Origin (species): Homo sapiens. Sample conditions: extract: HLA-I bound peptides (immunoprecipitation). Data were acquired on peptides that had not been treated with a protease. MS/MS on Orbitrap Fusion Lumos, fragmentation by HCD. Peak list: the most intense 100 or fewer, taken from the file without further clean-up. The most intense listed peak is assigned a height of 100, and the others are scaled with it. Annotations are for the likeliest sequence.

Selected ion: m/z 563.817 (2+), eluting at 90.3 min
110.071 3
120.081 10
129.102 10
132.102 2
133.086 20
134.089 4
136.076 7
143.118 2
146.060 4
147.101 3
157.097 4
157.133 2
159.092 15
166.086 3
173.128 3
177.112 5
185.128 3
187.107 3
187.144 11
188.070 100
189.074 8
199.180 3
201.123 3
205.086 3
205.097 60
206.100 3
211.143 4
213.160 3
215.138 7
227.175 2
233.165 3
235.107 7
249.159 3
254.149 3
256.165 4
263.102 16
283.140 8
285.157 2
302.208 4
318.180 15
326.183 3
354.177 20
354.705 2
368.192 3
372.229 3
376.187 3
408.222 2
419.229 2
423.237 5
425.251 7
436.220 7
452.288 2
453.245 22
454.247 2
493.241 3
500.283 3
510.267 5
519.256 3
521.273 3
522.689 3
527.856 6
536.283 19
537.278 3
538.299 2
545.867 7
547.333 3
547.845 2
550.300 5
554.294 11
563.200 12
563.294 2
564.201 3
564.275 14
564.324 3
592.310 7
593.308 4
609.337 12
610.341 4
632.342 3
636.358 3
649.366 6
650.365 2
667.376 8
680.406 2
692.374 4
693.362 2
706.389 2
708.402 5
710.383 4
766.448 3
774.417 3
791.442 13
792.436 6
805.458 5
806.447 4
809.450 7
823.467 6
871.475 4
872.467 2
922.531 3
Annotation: 129.102 a2, 157.097 b2, 159.092 Imm-W, 205.097 y1, 206.100 y1 13C, 254.149 int(GVP), 256.165 b3, 283.140 int(PAN), 285.157 int(NAV), 318.180 y2, 354.177 int(PANA), 419.229 y3, 453.245 int(PANAV), 454.247 int(PANAV) 13C, 500.283 y4-H2O, 521.273 b6-NH3, 538.299 b6, 554.294 int(PANAVT), 592.310 b7-NH3, 593.308 b7-NH3 13C, 609.337 b7, 610.341 b7 13C, 680.406 a8, 708.402 b8, 774.417 y7, 791.442 b9-H2O, 792.436 b9-NH3, 809.450 b9, 871.475 y8, 922.531 b10
Rank 1: VGVPANAVTLW
ID confidence: 0.99
Not ruled out: none close
Molecular formula: C53H83N13O14; Matched intensity: 37%; Bonds covered: 8 of 10; Organism: Homo sapiens; Precursor neutral mass: 1125.619 Da; Order not shown by the fragments: V1-G2, A5-N6